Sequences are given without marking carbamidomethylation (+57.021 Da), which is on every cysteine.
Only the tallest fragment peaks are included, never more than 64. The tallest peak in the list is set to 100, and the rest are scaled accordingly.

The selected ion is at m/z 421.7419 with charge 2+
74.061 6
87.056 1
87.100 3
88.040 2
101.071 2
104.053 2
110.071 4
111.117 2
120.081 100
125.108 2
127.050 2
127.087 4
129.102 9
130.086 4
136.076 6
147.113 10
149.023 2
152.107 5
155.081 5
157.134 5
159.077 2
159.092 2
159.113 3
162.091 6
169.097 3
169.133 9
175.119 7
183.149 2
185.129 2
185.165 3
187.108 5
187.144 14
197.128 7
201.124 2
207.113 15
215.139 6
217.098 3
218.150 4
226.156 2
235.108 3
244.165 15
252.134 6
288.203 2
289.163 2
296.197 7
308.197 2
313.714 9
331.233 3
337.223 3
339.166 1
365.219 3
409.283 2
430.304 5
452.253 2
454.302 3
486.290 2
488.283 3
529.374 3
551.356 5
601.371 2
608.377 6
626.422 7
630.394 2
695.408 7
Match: FSGPPLPK
Reliability: 0.99
Competing matches: none
Calculated monoisotopic mass: 841.4698 Da | Intensity explained: 54% | Bond coverage: 6 of 7 | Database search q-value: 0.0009 | Source protein: Unconventional myosin-VIIa (Myo7a, P97479) | Organism: Mus musculus
Interpreted peaks: 120.08 immonium F, 244.17 y2+, 207.11 a2+, 147.11 y1+, 129.10 y1-H2O+, 695.41 y7+, 608.38 y6+, 252.13 GPP internal, 155.08 GP internal, 551.36 y5+, 127.09 GP-CO internal, 130.09 y1-NH3+, 235.11 b2+, 454.30 y4+, 217.10 b2-H2O+, 365.22 GPPL internal, 308.20 PPL internal, 226.16 y2-H2O+, 339.17 SGPP internal

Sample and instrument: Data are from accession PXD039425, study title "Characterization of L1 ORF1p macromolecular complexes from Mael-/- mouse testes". organism=Mus musculus. Experimental condition: strain: C57BL/6; material: testis extract; genotype: Mael knockout; time: 3 months of age; treatment: anti-ORF1p immunoprecipitation; rnase treatment: RNase A, T1 and I. Digestion enzyme: trypsin. Acquired on Q Exactive with HCD.